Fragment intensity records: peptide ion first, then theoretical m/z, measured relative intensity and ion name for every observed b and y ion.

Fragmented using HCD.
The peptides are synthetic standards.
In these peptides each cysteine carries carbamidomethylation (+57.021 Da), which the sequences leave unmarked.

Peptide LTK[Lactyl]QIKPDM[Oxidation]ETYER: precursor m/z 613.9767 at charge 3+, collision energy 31
175.119: 1.000 = y1 / 215.139: 0.514 = b2 / 272.160: 0.178 = b4++ /
304.162: 0.200 = y2 / 415.255: 0.156 = b3 / 422.679: 0.053 = y6++ /
441.276: 0.028 = b7++ / 467.225: 0.373 = y3 / 528.719: 0.874 = y8++ /
543.314: 0.519 = b4 / 568.273: 0.314 = y4 / 592.766: 0.726 = y9++ /
649.308: 0.276 = y10++ / 656.398: 0.214 = b5 / 697.315: 0.237 = y5 /
713.338: 0.718 = y11++ / 813.396: 0.932 = y12++ / 833.406: 0.110 = b13++ /
844.351: 0.350 = y6 / 863.919: 0.427 = y13++ / 959.378: 0.040 = y7 /
996.572: 0.023 = b8 / 1056.430: 0.677 = y8 / 1184.525: 0.093 = y9 /
1297.609: 0.031 = y10 / 1425.668: 0.020 = y11

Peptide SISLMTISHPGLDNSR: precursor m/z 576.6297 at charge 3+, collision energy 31
175.119: 0.349 = y1 / 201.123: 1.000 = b2 / 262.151: 0.043 = y2 /
288.155: 0.066 = b3 / 376.194: 0.081 = y3 / 379.693: 0.027 = y7++ /
448.223: 0.007 = y8++ / 491.739: 0.049 = y9++ / 532.280: 0.026 = b5 /
548.281: 0.127 = y10++ / 598.805: 0.051 = y11++ / 604.305: 0.014 = y5 /
633.328: 0.063 = b6 / 661.326: 0.036 = y6 / 664.325: 0.057 = y12++ /
758.379: 0.314 = y7 / 764.383: 0.166 = y14++ / 777.385: 0.018 = b15++ /
833.444: 0.014 = b8 / 895.438: 0.036 = y8 / 982.470: 0.125 = y9 /
1095.554: 0.006 = y10 / 1196.602: 0.065 = y11 / 1327.642: 0.003 = y12

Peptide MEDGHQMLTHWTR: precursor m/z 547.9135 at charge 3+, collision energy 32
175.119: 1.000 = y1 / 261.090: 0.137 = b2 / 276.167: 0.284 = y2 /
300.156: 0.182 = y4++ / 349.632: 0.015 = b6++ / 376.117: 0.068 = b3 /
407.222: 0.091 = y6++ / 462.246: 0.821 = y3 / 471.694: 0.041 = b8++ /
570.198: 0.104 = b5 / 599.305: 0.528 = y4 / 605.301: 0.030 = y9++ /
633.812: 0.081 = y10++ / 691.325: 0.674 = y11++ / 698.256: 0.076 = b6 /
700.353: 0.385 = y5 / 755.846: 0.180 = y12++ / 813.437: 0.226 = y6 /
829.297: 0.053 = b7 / 942.381: 0.035 = b8 / 944.477: 0.302 = y7 /
1072.536: 0.160 = y8

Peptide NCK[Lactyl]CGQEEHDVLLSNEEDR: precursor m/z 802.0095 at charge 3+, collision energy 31
175.119: 0.547 = y1 / 275.081: 0.006 = b2 / 290.146: 0.277 = y2 /
375.157: 0.033 = y6++ / 419.188: 0.133 = y3 / 431.699: 0.017 = y7++ /
488.241: 0.036 = y8++ / 548.231: 0.118 = y4 / 595.288: 0.018 = y10++ /
608.229: 0.008 = b9++ / 635.228: 0.029 = b4 / 662.274: 0.236 = y5 /
663.818: 0.091 = y11++ / 665.743: 0.082 = b10++ / 692.249: 0.009 = b5 /
715.277: 0.054 = b11++ / 749.306: 1.000 = y6 / 771.819: 0.007 = b12++ /
792.860: 0.159 = y13++ / 856.890: 0.080 = y14++ / 862.390: 0.667 = y7 /
885.400: 0.440 = y15++ / 928.899: 0.007 = b15++ / 949.350: 0.007 = b7 /
975.474: 0.601 = y8 / 1074.543: 0.232 = y9 / 1078.393: 0.005 = b8 /
1189.570: 0.234 = y10 / 1326.628: 0.185 = y11 / 1330.479: 0.003 = b10 /
1429.547: 0.005 = b11 / 1455.671: 0.050 = y12 / 1542.631: 0.002 = b12 /
1584.714: 0.040 = y13 / 1655.715: 0.002 = b13

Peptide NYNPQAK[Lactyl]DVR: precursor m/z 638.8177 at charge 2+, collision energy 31
175.119: 0.185 = y1 / 274.187: 0.411 = y2 / 278.114: 0.490 = b2 /
389.214: 0.093 = y3 / 392.156: 0.115 = b3 / 394.717: 0.006 = y6++ /
443.243: 0.284 = y7++ / 500.265: 0.015 = y8++ / 589.330: 0.090 = y4 /
617.268: 0.027 = b5 / 660.367: 0.138 = y5 / 688.305: 0.001 = b6 /
788.426: 0.088 = y6 / 885.479: 1.000 = y7 / 999.522: 0.290 = y8 /
1162.585: 0.003 = y9

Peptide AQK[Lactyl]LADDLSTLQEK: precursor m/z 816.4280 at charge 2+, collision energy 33
147.113: 0.082 = y1 / 200.103: 0.267 = b2 / 276.155: 0.093 = y2 /
400.219: 1.000 = b3 / 404.214: 0.197 = y3 / 513.303: 0.075 = b4 /
517.298: 0.180 = y4 / 584.340: 0.016 = b5 / 618.346: 0.169 = y5 /
705.378: 0.236 = y6 / 716.880: 0.017 = y12++ / 814.394: 0.022 = b7 /
818.462: 0.205 = y7 / 927.478: 0.015 = b8 / 933.489: 0.243 = y8 /
1048.516: 0.341 = y9 / 1119.553: 0.792 = y10 / 1232.637: 0.468 = y11 /
1432.753: 0.231 = y12

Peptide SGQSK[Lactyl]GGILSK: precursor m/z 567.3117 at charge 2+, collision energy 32
145.061: 0.394 = b2 / 147.113: 0.391 = y1 / 234.145: 0.759 = y2 /
273.119: 0.393 = b3 / 347.229: 0.465 = y3 / 360.151: 0.106 = b4 /
387.740: 0.016 = y7++ / 431.256: 0.031 = y8++ / 460.313: 0.051 = y4 /
495.285: 0.076 = y9++ / 517.334: 0.158 = y5 / 523.796: 0.074 = y10++ /
560.267: 0.130 = b5 / 574.356: 1.000 = y6 / 617.289: 0.023 = b6 /
674.310: 0.019 = b7 / 774.472: 0.358 = y7 / 787.394: 0.092 = b8 /
861.504: 0.947 = y8 / 900.479: 0.015 = b9 / 989.563: 0.047 = y9 /
1046.584: 0.019 = y10